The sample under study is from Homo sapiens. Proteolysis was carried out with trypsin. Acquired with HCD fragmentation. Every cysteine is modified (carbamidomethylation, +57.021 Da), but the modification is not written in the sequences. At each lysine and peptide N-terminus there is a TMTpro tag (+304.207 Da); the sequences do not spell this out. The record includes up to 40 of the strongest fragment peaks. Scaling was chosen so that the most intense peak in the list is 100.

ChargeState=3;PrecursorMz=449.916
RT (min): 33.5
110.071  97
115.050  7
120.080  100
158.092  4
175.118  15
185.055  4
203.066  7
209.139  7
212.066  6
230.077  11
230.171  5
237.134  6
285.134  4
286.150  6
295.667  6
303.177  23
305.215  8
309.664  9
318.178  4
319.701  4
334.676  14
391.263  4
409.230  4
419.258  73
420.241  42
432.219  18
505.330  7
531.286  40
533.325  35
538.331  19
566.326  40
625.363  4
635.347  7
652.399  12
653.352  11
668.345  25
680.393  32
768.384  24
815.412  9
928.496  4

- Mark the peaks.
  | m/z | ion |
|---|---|
| 175.118 | y(1) +R |
| 303.177 | y(2) +Q |
| 432.219 | y(3) +E |
| 531.286 | y(4) +V |
| 668.345 | y(5) +H |
| 334.676 | y(5)^2 |
| 815.412 | y(6) +F |
| 928.496 | y(7) +L |
| 420.241 | b(1) +D |
| 533.325 | b(2) +L |
| 680.393 | b(3) +F |
| 409.230 | b(4)^2 +H |
| 158.092 | y(1)-17 |
| 286.150 | y(2)-17 |
| 505.330 | a(2) |
| 652.399 | a(3) |
| 209.139 | int. HV-28 |
| 237.134 | int. HV |
| 285.134 | int. FH |
| 110.071 | imm(H) |
| 120.080 | imm(F) |
| 305.215 | whole tag |

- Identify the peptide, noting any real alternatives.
  DLFHVEQR (confidence 0.99)